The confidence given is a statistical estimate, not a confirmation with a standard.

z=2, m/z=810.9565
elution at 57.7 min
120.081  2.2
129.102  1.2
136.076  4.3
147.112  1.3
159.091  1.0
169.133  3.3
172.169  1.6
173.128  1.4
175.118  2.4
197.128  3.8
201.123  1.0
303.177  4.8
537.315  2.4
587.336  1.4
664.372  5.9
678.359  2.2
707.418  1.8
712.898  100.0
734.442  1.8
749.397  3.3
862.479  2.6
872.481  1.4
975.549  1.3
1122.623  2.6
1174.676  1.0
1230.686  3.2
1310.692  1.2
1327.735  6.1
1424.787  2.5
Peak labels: 175.118 is y1 +R, 303.177 is y2 +Q, 678.359 is y5 +FVE, 749.397 is y6 +A, 862.479 is y7 +L, 587.336 is y10^2+ +PTL, 1230.686 is y11 +G, 1327.735 is y12 +P, 664.372 is y12^2+, 1424.787 is y13 +P, 712.898 is y13^2+, 197.128 is b2 +PV, 169.133 is a2, 120.081 is Imm-F
Assignment: PVPPGPTLLAFVEQR (confidence 0.99)
Mods: none
Calculated monoisotopic mass: 1619.9035 Da
Error: -3.1 ppm
Cleavages seen: 9 of 14
Measured neutral mass: 1619.898 Da

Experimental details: Sample source (organism): Homo sapiens. Dissociation method: HCD.